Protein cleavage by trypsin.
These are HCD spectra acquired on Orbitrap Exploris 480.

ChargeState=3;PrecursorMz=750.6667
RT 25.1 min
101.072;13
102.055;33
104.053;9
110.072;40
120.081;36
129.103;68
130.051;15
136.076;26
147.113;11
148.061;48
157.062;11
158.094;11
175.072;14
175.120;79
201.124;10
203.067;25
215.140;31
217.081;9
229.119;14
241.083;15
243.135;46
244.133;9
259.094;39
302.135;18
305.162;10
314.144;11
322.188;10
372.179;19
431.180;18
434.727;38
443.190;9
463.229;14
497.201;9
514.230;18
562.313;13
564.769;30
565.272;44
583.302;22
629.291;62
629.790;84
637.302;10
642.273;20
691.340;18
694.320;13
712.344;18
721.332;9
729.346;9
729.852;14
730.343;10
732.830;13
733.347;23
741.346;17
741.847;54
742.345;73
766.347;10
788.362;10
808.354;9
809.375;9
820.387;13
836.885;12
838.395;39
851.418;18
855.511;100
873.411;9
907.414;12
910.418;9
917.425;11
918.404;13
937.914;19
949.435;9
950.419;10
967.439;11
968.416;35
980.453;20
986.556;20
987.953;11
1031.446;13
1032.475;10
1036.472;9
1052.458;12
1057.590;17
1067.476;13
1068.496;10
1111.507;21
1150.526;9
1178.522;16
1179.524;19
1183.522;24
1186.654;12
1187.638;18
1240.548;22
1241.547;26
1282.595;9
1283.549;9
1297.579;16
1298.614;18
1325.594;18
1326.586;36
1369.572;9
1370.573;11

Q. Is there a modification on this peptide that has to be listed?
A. No, nothing to report.

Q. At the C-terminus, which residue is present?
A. Residue: glutamate (E).

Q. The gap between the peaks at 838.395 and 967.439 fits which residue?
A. Between the peaks lies a gap of 129.044, matching glutamate (E), for which the residue mass is 129.043.

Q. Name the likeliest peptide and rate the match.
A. SDVEMDKYVSEEPVHEVEE 99%

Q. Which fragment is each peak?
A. Imm-E (102.055), Imm-M (104.053), Imm-H (110.072), y1-H2O (130.051), Imm-Y (136.076), y1 (148.061), a2 (175.072), b2 (203.067), y2-H2O (259.094), b3 (302.135), b4 (431.180), internal-EPVH (463.229), y5 (642.273), internal-PVHEVE (691.340), y6 (741.346), y7-H2O (820.387), y7 (838.395), y15^2+ (910.418), b16^2+ (937.914), y8-H2O (949.435), y8 (967.439), b8 (968.416), b9 (1067.476), y10 (1183.522), y11 (1282.595), b11 (1283.549)
Likely also present: NAQEAMPGGGVLTVR (2+, m/z 750.39): y1 (175.120), b4 (443.190), b5 (514.230), y9 (855.511), y10 (986.556), y11 (1057.590)